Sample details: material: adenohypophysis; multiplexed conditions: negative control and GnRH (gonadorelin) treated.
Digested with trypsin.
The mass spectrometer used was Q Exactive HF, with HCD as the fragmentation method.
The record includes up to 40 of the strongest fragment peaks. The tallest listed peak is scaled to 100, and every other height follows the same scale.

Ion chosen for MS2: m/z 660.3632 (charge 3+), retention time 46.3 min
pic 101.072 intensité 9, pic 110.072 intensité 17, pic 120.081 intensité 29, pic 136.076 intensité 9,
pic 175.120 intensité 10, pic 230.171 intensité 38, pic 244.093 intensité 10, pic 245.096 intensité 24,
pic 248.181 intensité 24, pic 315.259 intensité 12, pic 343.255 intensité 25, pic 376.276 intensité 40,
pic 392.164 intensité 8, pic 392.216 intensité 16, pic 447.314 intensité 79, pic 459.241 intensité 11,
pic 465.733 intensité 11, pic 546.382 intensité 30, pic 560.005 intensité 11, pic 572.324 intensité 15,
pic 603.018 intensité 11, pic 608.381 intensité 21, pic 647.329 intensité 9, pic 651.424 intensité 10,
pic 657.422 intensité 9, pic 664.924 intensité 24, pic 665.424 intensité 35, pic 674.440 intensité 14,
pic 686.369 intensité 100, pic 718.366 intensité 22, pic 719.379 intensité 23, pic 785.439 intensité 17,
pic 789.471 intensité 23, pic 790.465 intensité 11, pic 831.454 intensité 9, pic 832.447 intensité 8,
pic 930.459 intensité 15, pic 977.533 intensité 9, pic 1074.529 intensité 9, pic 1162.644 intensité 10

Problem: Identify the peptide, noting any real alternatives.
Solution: {"[TMT6plex]-NDLNPM[Oxidation]FLDQVAK[TMT6plex]": 0.99}

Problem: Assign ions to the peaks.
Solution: b4 686.369; y2 447.314; y1 376.276; whole tag 230.171; y3 546.382; immonium F 120.081; internal PM[Oxidation] 245.096; y5 789.471; b6 930.459; b3 572.324; y4 674.440; b2 459.241; internal DQ 244.093; immonium Q 101.072; internal PM[Oxidation]F 392.164

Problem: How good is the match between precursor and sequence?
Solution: Compared with the calculated m/z (660.3606), the error amounts to +4.0 ppm.

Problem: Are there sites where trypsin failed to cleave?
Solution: Count: 0.

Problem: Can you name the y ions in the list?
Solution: y1, y2, y3, y4 and y5.